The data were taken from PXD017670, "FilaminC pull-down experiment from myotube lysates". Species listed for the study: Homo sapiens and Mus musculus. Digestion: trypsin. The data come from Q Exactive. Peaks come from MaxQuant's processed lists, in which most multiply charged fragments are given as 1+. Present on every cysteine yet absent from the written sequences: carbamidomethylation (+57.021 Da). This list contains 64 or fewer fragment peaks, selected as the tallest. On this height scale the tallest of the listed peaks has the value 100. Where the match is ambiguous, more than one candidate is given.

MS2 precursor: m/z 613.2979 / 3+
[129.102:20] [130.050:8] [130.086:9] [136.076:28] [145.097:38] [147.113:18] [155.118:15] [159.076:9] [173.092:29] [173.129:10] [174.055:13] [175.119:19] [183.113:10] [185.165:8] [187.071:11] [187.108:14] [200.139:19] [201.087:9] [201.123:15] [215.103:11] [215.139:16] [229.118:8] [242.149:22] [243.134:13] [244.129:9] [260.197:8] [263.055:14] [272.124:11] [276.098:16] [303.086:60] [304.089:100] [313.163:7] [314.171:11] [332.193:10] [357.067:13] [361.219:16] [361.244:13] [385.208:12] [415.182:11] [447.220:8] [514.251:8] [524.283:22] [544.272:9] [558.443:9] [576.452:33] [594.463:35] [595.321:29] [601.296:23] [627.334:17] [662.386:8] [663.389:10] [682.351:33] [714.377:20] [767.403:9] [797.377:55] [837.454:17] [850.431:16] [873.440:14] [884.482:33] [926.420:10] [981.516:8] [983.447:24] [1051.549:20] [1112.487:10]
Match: VE[Methyl]AAEIVEGEDSAYSVR (85%); or another sequence or form (15%)
Elemental formula: C78H124N20O31
Backbone bonds with an ion: 14 of 16
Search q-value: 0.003
From protein: Filamin-C (FLNC, Q14315)
Protein positions: 2261-2277
Organism: Homo sapiens
Neutral mass: 1836.872 Da
What each peak is: {"Y immonium": 136.076, "y1": 175.119, "a2": 215.139, "b2": 243.134, "int AAE": 272.124, "b3": 314.171, "y3": 361.219, "b4": 385.208, "int E[Methyl]AAE": 415.182, "b5": 514.251, "y4": 524.283, "y5": 595.321, "b6": 627.334, "y6": 682.351, "y7": 797.377, "y8": 926.420, "y9": 983.447, "y10": 1112.487}